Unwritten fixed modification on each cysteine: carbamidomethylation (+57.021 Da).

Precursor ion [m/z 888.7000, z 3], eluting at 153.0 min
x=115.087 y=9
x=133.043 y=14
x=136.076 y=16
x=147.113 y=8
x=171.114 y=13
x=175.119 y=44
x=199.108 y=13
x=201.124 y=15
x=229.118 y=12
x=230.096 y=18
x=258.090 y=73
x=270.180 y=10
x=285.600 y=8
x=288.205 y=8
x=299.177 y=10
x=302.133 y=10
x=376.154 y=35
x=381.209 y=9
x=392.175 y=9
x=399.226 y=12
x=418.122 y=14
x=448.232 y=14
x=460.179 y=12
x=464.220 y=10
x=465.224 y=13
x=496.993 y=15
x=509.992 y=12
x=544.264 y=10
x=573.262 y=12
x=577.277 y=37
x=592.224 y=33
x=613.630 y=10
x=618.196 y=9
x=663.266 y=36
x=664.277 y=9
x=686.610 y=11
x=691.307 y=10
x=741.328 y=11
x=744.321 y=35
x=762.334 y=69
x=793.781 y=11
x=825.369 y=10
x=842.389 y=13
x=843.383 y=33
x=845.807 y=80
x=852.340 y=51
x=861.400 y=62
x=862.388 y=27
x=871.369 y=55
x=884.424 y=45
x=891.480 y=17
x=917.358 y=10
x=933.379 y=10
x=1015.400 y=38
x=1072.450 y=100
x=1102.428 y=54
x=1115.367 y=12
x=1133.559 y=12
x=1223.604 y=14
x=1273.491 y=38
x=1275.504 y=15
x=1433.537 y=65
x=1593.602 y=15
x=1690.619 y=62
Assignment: DIM[Oxidation]TDAVVIPCCGNSYCDECIR
Confidence in the match: confident, 99%
Formula: C106H170N30O40S5; Calculated monoisotopic mass: 2663.0794 Da; Precursor error: -0.5 ppm; Matched intensity: 62%
What each peak is:
m/z 175.119: y1
m/z 288.205: y2
m/z 448.232: y3
m/z 577.277: y4
m/z 852.340: y6
m/z 1015.400: y7
m/z 1102.428: y8
m/z 1273.491: y10
m/z 1433.537: y11
m/z 1690.619: y13
m/z 845.807: y13^2
m/z 229.118: b2
m/z 376.154: b3
m/z 592.224: b5
m/z 663.266: b6
m/z 762.334: b7
m/z 861.400: b8
m/z 744.321: b7-H2O
m/z 843.383: b8-H2O
m/z 201.124: a2
m/z 171.114: int. AV
m/z 230.096: int. PC-CO
m/z 258.090: int. PC
m/z 270.180: int. AVV
m/z 418.122: int. PCC
m/z 133.043: Imm-C(cam)
m/z 136.076: Imm-Y

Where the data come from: organism=Homo sapiens. Conditions of this sample: strain: HEK293T; material: cells; method: Q Exactive, data-dependent MS/MS. Proteolysis: trypsin. The method of fragmentation was HCD.